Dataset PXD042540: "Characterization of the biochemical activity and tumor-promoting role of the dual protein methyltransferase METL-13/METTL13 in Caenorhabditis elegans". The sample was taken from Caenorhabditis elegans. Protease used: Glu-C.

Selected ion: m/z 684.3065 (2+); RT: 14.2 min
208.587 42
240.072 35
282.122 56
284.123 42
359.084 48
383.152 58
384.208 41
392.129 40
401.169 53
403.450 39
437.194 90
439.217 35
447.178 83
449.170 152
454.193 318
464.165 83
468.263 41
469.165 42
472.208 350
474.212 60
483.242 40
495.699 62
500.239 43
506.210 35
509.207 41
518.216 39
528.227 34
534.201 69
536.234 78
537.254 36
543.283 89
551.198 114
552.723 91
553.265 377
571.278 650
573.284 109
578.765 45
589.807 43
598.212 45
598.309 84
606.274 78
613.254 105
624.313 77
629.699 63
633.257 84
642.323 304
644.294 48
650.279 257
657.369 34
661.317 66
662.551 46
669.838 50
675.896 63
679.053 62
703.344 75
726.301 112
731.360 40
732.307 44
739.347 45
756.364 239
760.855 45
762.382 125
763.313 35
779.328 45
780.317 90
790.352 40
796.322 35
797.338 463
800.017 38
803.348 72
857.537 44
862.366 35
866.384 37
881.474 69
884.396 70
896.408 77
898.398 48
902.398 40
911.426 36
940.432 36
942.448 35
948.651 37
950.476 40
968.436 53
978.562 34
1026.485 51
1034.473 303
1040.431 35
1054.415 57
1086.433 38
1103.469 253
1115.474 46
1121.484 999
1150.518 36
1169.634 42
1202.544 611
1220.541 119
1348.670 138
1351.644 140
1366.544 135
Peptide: SAGGQAVANYDSVE
ID confidence: 99%
Close rivals: n/a
PTMs: none
Calculated monoisotopic mass: 1366.6001 Da
Precursor mass error: -1.2 ppm
Explained intensity: 50%
Bond coverage: 7 of 13
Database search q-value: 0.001
Protein match: SCP2 domain-containing protein (dhs-28, Q21481)
Order not shown by the fragments: S1-A6, Y10-D11
Annotation: 1121.484 b12+, 571.278 b7+, 1202.544 b13-H2O+, 797.338 y7+, 553.265 b7-H2O+, 472.208 b6+, 642.323 b8+, 1034.473 b11+, 1103.469 b12-H2O+, 756.364 b9+, 1220.541 b13+, 726.301 y6+, 780.317 y7-NH3+, 624.313 b8-H2O+, 896.408 y8+, 739.347 b9-NH3+, 779.328 y7-H2O+, 902.398 b10-NH3+